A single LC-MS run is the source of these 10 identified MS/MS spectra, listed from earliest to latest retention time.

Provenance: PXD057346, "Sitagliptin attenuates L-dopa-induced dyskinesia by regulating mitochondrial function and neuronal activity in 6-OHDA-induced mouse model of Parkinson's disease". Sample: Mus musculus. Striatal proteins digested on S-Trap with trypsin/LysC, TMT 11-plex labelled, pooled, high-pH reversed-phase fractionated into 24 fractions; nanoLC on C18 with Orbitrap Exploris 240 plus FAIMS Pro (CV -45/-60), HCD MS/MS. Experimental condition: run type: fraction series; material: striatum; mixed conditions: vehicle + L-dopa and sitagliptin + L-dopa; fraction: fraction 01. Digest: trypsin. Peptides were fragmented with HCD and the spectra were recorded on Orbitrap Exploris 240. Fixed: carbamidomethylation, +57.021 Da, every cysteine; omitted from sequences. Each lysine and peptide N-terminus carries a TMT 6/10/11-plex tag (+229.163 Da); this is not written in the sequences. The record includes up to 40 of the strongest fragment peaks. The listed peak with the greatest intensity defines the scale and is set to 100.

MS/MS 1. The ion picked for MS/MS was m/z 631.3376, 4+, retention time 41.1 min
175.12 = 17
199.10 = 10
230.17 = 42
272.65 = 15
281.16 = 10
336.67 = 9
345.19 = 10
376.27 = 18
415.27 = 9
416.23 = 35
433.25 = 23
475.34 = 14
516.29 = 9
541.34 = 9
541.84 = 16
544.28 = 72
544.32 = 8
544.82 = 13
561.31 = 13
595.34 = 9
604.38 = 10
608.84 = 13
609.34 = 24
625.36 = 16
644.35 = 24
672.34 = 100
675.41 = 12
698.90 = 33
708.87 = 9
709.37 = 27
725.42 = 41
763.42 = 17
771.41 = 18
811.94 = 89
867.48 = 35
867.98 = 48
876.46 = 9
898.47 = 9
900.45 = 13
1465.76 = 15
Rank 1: DAQQVEPEGQEKPSPAVVR [99%]
Elemental formula: C103[13C]8H182N28[15N]2O36
Theoretical neutral mass: 2521.3542 Da
Intensity explained: 61%
Measured neutral mass: 2521.321 Da
Assigned peaks:
ion	m/z
y(1) +R	175.12
y(5)	541.34
y(7) +PS	725.42
y(8)^2 +K	541.84
y(11)^2 +GQE	698.90
y(12)^2 +E	763.42
y(13)^2 +P	811.94
y(14)^2 +E	876.46
b(1) +D	345.19
b(2) +A	416.23
b(3) +Q	544.28
b(4) +Q	672.34
b(5) +V	771.41
b(6) +E	900.45
a(3)	516.29
a(4)	644.35
internal PEGQEK	898.47
whole tag	230.17

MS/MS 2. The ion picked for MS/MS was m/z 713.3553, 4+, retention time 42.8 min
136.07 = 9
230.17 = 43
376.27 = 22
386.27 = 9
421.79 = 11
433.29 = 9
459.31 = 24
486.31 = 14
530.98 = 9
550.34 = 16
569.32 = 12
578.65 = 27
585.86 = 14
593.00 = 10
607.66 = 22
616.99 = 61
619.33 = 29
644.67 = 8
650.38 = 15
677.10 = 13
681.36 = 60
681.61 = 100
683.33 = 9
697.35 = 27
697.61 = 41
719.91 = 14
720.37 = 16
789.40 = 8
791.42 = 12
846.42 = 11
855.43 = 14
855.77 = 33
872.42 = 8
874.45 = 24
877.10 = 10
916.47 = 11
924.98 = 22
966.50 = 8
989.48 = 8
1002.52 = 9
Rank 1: AKLAEQAERYDDM(+15.99)ATCM(+15.99)K [99%]
Elemental formula: C111[13C]12H203N28[15N]3O39S3
Theoretical neutral mass: 2849.4330 Da
Intensity explained: 52%
Measured neutral mass: 2849.392 Da
Assigned peaks:
ion	m/z
y(1) +K	376.27
y(3) +CM(+15.99)	683.33
b(3)^2 +AKL	386.27
b(4)^2 +A	421.79
b(5)^2 +E	486.31
b(6)^2 +Q	550.34
b(7)^2 +A	585.86
b(8)^2 +E	650.38
b(11)^3 +RYD	578.65
b(12)^2 +D	924.98
b(12)^3	616.99
y(2)-CH4SO	459.31
y(3)-CH4SO	619.33
y(5)-CH4SO	791.42
b(9)-NH3^2	719.91
b(12)-NH3^2	916.47
precursor-CH4SO^4	697.35
imm. Y	136.07
whole tag	230.17
precursor-CH4SO^4 iso1	697.61

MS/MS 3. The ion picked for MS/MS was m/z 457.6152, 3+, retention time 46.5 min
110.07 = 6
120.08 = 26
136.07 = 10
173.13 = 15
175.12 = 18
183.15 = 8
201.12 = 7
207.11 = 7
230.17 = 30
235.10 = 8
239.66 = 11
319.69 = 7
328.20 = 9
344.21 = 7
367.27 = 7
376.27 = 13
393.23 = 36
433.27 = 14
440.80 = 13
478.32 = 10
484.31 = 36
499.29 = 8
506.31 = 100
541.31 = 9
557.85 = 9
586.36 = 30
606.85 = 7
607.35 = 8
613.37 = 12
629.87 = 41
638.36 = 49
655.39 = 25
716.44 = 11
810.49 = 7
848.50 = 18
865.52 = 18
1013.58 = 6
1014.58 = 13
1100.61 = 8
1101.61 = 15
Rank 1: YIPLPQRVR [98%]
Elemental formula: C61[13C]4H108N17[15N]O14
Theoretical neutral mass: 1369.8397 Da
Intensity explained: 53%
Measured neutral mass: 1369.824 Da
Assigned peaks:
ion	m/z
y(1) +R	175.12
y(5)	655.39
y(5)^2	328.20
y(7) +PL	865.52
y(7)^2	433.27
b(1) +Y	393.23
b(2) +I	506.31
b(4) +PL	716.44
y(4)-NH3	541.31
y(5)-NH3	638.36
y(5)-NH3^2	319.69
y(7)-NH3	848.50
a(2)	478.32
imm. Y	136.07
whole tag	230.17

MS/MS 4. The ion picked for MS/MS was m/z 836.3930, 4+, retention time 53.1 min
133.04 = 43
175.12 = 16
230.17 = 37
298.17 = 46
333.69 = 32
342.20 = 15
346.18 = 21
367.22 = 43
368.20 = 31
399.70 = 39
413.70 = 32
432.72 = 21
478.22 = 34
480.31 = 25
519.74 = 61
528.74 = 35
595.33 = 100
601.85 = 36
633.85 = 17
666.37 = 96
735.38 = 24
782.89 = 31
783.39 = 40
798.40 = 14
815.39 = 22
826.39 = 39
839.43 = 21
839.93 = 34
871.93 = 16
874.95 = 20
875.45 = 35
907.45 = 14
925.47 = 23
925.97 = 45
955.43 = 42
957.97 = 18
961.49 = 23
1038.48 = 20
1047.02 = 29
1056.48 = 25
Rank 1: HLDACETMGNATAICSDKTGTLTM(+15.99)NR [85%]
Elemental formula: C129[13C]8H230N38[15N]2O48S4
Theoretical neutral mass: 3341.5878 Da
Intensity explained: 60%
Measured neutral mass: 3341.543 Da
Assigned peaks:
ion	m/z
y(1) +R	175.12
y(9)^2	633.85
b(1) +H	367.22
b(2) +L	480.31
b(3) +D	595.33
b(3)^2	298.17
b(4) +A	666.37
b(4)^2	333.69
b(5) +C	826.39
b(5)^2	413.70
b(6) +E	955.43
b(6)^2	478.22
b(7) +T	1056.48
b(7)^2	528.74
y(9)-CH4SO^2	601.85
b(7)-H2O	1038.48
b(7)-H2O^2	519.74
a(5)	798.40
imm. C(cam)	133.04
whole tag	230.17

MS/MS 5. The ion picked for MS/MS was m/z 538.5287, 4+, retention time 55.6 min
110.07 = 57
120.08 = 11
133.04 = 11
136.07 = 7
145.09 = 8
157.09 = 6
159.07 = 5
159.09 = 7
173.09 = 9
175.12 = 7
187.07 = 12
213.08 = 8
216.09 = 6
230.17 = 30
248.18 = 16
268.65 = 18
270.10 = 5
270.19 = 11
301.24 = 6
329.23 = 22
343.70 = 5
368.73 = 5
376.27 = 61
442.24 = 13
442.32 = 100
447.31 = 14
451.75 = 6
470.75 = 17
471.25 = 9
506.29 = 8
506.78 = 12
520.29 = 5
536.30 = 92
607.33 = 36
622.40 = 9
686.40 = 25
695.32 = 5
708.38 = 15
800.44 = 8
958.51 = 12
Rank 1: VLPM(+15.99)NTGVEAGETACK [99%]
Elemental formula: C85[13C]8H157N21[15N]2O30S2
Theoretical neutral mass: 2150.1117 Da
Intensity explained: 68%
Measured neutral mass: 2150.086 Da
Assigned peaks:
ion	m/z
y(1) +K	376.27
y(2) +C	536.30
y(2)^2	268.65
y(3) +A	607.33
y(4) +T	708.38
b(1) +V	329.23
b(2) +L	442.32
b(4) +PM(+15.99)	686.40
b(5) +N	800.44
b(7) +TG	958.51
b(4)-CH4SO	622.40
a(1)	301.24
internal TA-CO	145.09
internal GV	157.09
internal TG	159.07
internal TA	173.09
internal GE	187.07
internal NT	216.09
imm. C(cam)	133.04
whole tag	230.17

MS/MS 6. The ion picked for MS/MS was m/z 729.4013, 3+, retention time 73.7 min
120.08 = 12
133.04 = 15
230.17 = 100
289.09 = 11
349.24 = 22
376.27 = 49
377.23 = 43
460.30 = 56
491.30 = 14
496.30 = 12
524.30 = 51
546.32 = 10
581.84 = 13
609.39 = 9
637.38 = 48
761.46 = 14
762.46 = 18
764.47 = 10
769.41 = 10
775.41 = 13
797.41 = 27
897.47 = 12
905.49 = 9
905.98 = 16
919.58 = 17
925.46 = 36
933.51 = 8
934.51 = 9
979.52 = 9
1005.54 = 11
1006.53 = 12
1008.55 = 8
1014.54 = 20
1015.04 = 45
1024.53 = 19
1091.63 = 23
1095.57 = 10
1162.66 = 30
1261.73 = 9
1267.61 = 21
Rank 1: FFLCQVAGDAKDK [99%]
Elemental formula: C91[13C]12H163N20[15N]3O26S
Theoretical neutral mass: 2185.2174 Da
Intensity explained: 79%
Measured neutral mass: 2185.182 Da
Assigned peaks:
ion	m/z
y(1) +K	376.27
y(2) +D	491.30
y(4) +AK	919.58
y(4)^2	460.30
y(6) +GD	1091.63
y(6)^2	546.32
y(7) +A	1162.66
y(7)^2	581.84
y(8) +V	1261.73
y(10)^2 +CQ	775.41
y(12)^2 +FL	905.49
b(1) +F	377.23
b(2) +F	524.30
b(3) +L	637.38
b(4) +C	797.41
b(5) +Q	925.46
b(6) +V	1024.53
b(7) +A	1095.57
b(9) +GD	1267.61
a(1)	349.24
a(2)	496.30
a(3)	609.39
a(4)	769.41
a(5)	897.47
internal CQ	289.09
imm. F	120.08
imm. C(cam)	133.04
whole tag	230.17

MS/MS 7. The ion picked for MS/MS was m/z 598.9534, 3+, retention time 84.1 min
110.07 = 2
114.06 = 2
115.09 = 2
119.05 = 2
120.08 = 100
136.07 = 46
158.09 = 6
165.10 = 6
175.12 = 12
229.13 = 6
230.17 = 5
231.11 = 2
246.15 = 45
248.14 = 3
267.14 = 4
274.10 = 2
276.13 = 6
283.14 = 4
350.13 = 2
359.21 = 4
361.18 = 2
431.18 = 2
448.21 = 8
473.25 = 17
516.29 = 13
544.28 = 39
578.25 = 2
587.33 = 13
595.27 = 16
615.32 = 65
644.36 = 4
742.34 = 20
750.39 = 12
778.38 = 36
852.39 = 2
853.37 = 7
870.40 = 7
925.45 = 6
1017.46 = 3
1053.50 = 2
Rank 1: ENAAYFQFFSDAR [99%]
Elemental formula: C80[13C]4H116N19[15N]O24
Theoretical neutral mass: 1793.8576 Da
Intensity explained: 95%
Measured neutral mass: 1793.838 Da
Assigned peaks:
ion	m/z
y(1) +R	175.12
y(2) +A	246.15
y(3) +D	361.18
y(4) +S	448.21
y(5) +F	595.27
y(6) +F	742.34
y(7) +Q	870.40
y(8) +F	1017.46
b(1) +E	359.21
b(2) +N	473.25
b(3) +A	544.28
b(4) +A	615.32
b(5) +Y	778.38
b(6) +F	925.45
b(7) +Q	1053.50
y(1)-NH3	158.09
y(2)-NH3	229.13
y(4)-NH3	431.18
y(5)-NH3	578.25
y(7)-H2O	852.39
y(7)-NH3	853.37
a(3)	516.29
a(4)	587.33
a(5)	750.39
internal FQ-CO	248.14
internal SDA	274.10
internal FQ	276.13
internal FSD	350.13
imm. F	120.08
imm. Y	136.07
whole tag	230.17

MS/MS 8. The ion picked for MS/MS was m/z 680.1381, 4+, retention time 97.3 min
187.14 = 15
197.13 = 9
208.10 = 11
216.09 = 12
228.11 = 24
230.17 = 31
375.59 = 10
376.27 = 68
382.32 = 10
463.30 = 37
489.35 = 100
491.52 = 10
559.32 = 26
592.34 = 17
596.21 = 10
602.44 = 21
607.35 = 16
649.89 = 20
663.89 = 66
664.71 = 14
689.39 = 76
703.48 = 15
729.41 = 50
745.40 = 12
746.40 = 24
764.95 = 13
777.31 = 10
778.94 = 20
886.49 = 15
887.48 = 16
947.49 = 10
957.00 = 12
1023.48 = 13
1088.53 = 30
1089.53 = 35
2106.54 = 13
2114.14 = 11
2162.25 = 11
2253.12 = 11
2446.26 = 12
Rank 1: ILLSSGRDAALMVTNDGATILK [90%]
Elemental formula: C113[13C]8H211N29[15N]2O36S
Theoretical neutral mass: 2716.5563 Da
Intensity explained: 43%
Measured neutral mass: 2716.523 Da
Assigned peaks:
ion	m/z
y(1) +K	376.27
y(2) +L	489.35
y(3) +I	602.44
y(4) +T	703.48
b(10)^2	607.35
b(11)^2 +L	663.89
b(12)^2 +M	729.41
b(13)^2 +V	778.94
b(15)^2 +TN	886.49
whole tag	230.17

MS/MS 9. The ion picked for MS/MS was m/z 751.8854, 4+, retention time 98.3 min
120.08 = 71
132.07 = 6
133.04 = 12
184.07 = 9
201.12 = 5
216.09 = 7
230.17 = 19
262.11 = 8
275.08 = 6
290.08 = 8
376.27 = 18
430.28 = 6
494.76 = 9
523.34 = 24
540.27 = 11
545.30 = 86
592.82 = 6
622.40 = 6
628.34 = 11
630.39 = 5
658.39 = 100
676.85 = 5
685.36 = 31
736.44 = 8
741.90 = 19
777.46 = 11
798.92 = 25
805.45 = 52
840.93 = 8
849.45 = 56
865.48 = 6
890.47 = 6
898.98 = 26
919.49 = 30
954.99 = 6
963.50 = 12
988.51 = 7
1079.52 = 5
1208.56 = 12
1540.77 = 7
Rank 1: SLDLFNCEVTNLNAYRENVFK [99%]
Elemental formula: C128[13C]8H212N32[15N]2O40S
Theoretical neutral mass: 3003.5530 Da
Intensity explained: 94%
Measured neutral mass: 3003.512 Da
Assigned peaks:
ion	m/z
y(1) +K	376.27
y(2) +F	523.34
y(3) +V	622.40
y(4) +N	736.44
y(5) +E	865.48
y(7)^2 +YR	592.82
y(8)^2 +A	628.34
y(9)^2 +N	685.36
y(10)^2 +L	741.90
y(11)^2 +N	798.92
y(12)^2 +T	849.45
y(13)^2 +V	898.98
y(14)^2 +E	963.50
b(2) +SL	430.28
b(3) +D	545.30
b(4) +L	658.39
b(5) +F	805.45
b(6) +N	919.49
b(7) +C	1079.52
b(8) +E	1208.56
y(9)-NH3^2	676.85
y(12)-NH3^2	840.93
y(13)-NH3^2	890.47
y(14)-NH3^2	954.99
a(4)	630.39
a(5)	777.46
internal VT	201.12
internal TN	216.09
internal FN	262.11
internal NC	275.08
internal CE	290.08
imm. F	120.08
imm. C(cam)	133.04
whole tag	230.17

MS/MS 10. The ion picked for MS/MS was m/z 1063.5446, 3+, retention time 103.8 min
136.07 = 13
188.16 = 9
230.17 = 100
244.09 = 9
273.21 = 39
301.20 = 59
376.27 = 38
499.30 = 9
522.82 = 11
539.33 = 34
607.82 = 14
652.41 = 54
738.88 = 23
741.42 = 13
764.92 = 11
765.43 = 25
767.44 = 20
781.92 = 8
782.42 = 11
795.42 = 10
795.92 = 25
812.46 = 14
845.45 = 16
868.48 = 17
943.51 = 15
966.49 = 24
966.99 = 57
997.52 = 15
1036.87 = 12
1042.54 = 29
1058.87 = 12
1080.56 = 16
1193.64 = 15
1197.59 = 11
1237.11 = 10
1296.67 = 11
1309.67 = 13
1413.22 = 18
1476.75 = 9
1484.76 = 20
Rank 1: APTLEAMRDVYIVQDLM(+15.99)ETDLYK [99%]
Elemental formula: C136[13C]8H232N30[15N]2O44S2
Theoretical neutral mass: 3187.6551 Da
Intensity explained: 65%
Measured neutral mass: 3187.612 Da
Assigned peaks:
ion	m/z
y(1) +K	376.27
y(2) +Y	539.33
y(3) +L	652.41
y(4) +D	767.44
y(5) +T	868.48
y(6) +E	997.52
b(1) +A	301.20
b(3) +PT	499.30
b(5) +LE	741.42
b(6) +A	812.46
b(9)^2 +MRD	607.82
b(11) +VY	1476.75
b(11)^2	738.88
b(12)^2 +I	795.42
b(15)^2 +VQD	966.49
y(7)-CH4SO	1080.56
y(8)-CH4SO	1193.64
b(9)-NH3	1197.59
b(10)-NH3	1296.67
a(1)	273.21
internal QD	244.09
imm. Y	136.07
whole tag	230.17